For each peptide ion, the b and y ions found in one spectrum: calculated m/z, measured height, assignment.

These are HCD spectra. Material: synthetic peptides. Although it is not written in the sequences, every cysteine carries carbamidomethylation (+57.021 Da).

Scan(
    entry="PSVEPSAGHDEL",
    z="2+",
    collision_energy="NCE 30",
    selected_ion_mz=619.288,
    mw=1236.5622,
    Mz=[132.102, 185.092, 284.160, 413.203, 431.706, 489.220, 513.230, 553.741, 570.252, 641.289, 728.321, 825.374, 954.416, 1053.485, 1140.517],
    y=[4, 38, 23, 60, 5, 17, 6, 24, 11, 8, 8, 100, 17, 17, 19],
    assignment=["y1", "b2", "b3", "b4", "b9^2", "b10^2", "y4", "b11^2", "y5", "y6", "y7", "y8", "y9", "y10", "y11"]
)

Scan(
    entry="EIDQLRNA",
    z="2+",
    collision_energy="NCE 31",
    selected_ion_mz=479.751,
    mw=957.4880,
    Mz=[204.098, 243.134, 360.199, 473.283, 601.342, 716.369, 755.405, 829.453],
    y=[4, 5, 32, 39, 34, 100, 2, 3],
    assignment=["y2", "b2", "y3", "y4", "y5", "y6", "b6", "y7"]
)

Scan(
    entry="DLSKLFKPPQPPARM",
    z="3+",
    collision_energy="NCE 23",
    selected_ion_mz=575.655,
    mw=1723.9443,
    Mz=[447.237, 571.302, 577.832, 584.818, 641.360, 705.408, 748.924],
    y=[75, 100, 75, 75, 100, 25, 25],
    assignment=["y8^2", "y5", "b10^2", "y10^2", "y11^2", "y12^2", "y13^2"]
)

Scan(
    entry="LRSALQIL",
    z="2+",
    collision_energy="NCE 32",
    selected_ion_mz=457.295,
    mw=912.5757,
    Mz=[132.102, 245.186, 270.192, 271.176, 335.206, 428.262, 541.346, 669.404, 782.488],
    y=[14, 10, 2, 4, 4, 12, 36, 100, 13],
    assignment=["y1", "y2", "b2", "b5^2", "b6^2", "b4", "b5", "b6", "b7"]
)

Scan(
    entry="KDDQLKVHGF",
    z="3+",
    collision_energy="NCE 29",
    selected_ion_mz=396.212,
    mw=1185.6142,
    Mz=[166.086, 223.108, 294.169, 359.156, 360.167, 414.740, 459.235, 472.253, 482.764, 487.215, 511.275, 529.767, 587.330, 700.414],
    y=[68, 48, 5, 10, 26, 11, 24, 11, 25, 7, 31, 100, 25, 9],
    assignment=["y1", "y2", "y5^2", "b3", "y3", "y7^2", "y4", "y8^2", "b8^2", "b4", "b9^2", "y9^2", "y5", "y6"]
)

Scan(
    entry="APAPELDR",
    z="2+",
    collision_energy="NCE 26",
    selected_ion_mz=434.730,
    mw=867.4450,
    Mz=[169.097, 175.119, 240.134, 315.166, 350.685, 399.211, 403.230, 532.273, 629.325, 700.362, 797.415],
    y=[47, 4, 26, 45, 14, 64, 4, 5, 100, 51, 7],
    assignment=["b2", "y1", "b3", "y5^2", "y6^2", "y7^2", "y3", "y4", "y5", "y6", "y7"]
)

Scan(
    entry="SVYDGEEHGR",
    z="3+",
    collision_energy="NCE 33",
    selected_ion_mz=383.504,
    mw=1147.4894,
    Mz=[175.119, 185.103, 187.108, 232.140, 249.625, 314.146, 342.657, 369.199, 400.170, 481.702, 498.242, 627.284, 684.306, 799.333, 962.396],
    y=[25, 10, 27, 40, 6, 3, 47, 66, 35, 12, 57, 13, 100, 81, 1],
    assignment=["y1", "y3^2", "b2", "y2", "y4^2", "y5^2", "y6^2", "y3", "y7^2", "y8^2", "y4", "y5", "y6", "y7", "y8"]
)

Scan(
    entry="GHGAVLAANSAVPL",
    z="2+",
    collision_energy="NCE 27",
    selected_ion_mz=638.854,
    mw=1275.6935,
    Mz=[229.155, 328.223, 396.212, 422.215, 439.728, 475.246, 535.299, 606.336, 677.373, 791.416, 878.448, 949.485, 1048.553],
    y=[100, 2, 1, 2, 5, 2, 2, 3, 3, 2, 2, 11, 41],
    assignment=["y2", "y3", "b9^2", "b5", "b10^2", "b11^2", "b6", "b7", "b8", "b9", "b10", "b11", "b12"]
)

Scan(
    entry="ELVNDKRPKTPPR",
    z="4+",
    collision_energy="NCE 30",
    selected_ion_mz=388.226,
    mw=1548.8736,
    Mz=[235.640, 243.134, 272.172, 327.210, 348.214, 365.552, 369.224, 403.567, 426.264, 436.590, 470.272, 474.284, 490.312, 547.825, 604.847, 695.420],
    y=[15, 2, 3, 18, 3, 16, 2, 100, 5, 76, 29, 4, 54, 39, 67, 8],
    assignment=["y4^2", "b2", "y2", "y8^3", "y6^2", "y9^3", "y3", "y10^3", "y7^2", "y11^3", "y4", "y12^3", "y8^2", "y9^2", "y10^2", "y6"]
)

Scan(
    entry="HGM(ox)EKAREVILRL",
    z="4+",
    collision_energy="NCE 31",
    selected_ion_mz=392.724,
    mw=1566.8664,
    Mz=[132.102, 195.088, 201.147, 257.689, 288.203, 319.152, 342.123, 401.287, 449.795, 458.603, 471.166, 477.610, 485.314, 514.371, 527.759, 549.361, 613.440, 613.883, 742.482],
    y=[28, 19, 5, 4, 34, 12, 7, 90, 6, 6, 7, 16, 100, 33, 9, 16, 9, 9, 7],
    assignment=["y1", "b2", "y3^2", "y4^2", "y2", "b8^3", "b3", "y3", "y7^2", "y11^3", "b4", "y12^3", "y8^2", "y4", "b9^2", "y9^2", "y5", "y10^2", "y6"]
)

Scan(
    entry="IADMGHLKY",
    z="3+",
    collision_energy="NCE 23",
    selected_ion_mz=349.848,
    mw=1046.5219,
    Mz=[182.081, 185.128, 280.663, 309.174, 310.176, 374.694, 423.260, 432.208, 467.726, 560.319, 617.341, 625.276, 748.381, 863.408],
    y=[21, 9, 3, 4, 8, 33, 4, 42, 100, 2, 9, 4, 6, 3],
    assignment=["y1", "b2", "y4^2", "y5^2", "y2", "y6^2", "y3", "y7^2", "y8^2", "y4", "y5", "b6", "y6", "y7"]
)